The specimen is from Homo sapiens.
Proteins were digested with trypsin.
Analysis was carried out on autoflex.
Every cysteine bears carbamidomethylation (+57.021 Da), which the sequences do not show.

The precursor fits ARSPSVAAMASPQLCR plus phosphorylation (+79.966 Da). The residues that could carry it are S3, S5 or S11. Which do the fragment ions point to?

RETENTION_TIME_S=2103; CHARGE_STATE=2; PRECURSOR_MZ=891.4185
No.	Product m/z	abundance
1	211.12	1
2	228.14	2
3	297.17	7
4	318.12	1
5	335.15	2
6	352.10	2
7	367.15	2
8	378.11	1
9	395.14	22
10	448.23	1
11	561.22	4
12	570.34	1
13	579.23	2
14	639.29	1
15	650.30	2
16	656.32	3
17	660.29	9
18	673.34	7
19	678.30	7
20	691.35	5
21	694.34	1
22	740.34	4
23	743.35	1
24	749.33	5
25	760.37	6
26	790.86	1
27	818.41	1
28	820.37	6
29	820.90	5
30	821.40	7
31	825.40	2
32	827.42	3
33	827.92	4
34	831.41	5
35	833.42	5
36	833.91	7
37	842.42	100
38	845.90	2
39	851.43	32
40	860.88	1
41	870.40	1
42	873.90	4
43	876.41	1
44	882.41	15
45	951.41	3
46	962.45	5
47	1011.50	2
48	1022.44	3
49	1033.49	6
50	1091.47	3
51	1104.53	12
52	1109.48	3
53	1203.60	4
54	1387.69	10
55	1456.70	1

b3 at 395.14, y13²⁺ at 694.34 and y13 at 1387.69: consistent with S3, not with S5. Take b3 at 395.14, y10 at 1104.53 and y13 at 1387.69: this evidence fits S3 and not S11. The site of modification is S3; the peptide is ARS(ph)PSVAAMASPQLCR.

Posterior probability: 99%
Peaks accounted for: 335.15 y2 +CR, 448.23 y3 +L, 673.34 y5 +PQ, 760.37 y6 +S, 831.41 y7 +A, 962.45 y8 +M, 1033.49 y9 +A, 1104.53 y10 +A, 1203.60 y11 +V, 1387.69 y13 +PS, 694.34 y13²⁺, 228.14 b2 +AR, 395.14 b3 +S(ph), 579.23 b5 +PS, 678.30 b6 +V, 749.33 b7 +A, 820.37 b8 +A, 951.41 b9 +M, 1022.44 b10 +A, 1109.48 b11 +S, 318.12 y2-NH3, 656.32 y5-NH3, 743.35 y6-NH3, 1456.70 y14-H3PO4, 211.12 b2-NH3, 297.17 b3-H3PO4, 378.11 b3-NH3, 561.22 b5-H2O, 660.29 b6-H2O, 1011.50 b11-H3PO4, 1091.47 b11-H2O, 367.15 a3, 650.30 a6, 842.42 precursor-H3PO4²⁺, 882.41 precursor-H2O²⁺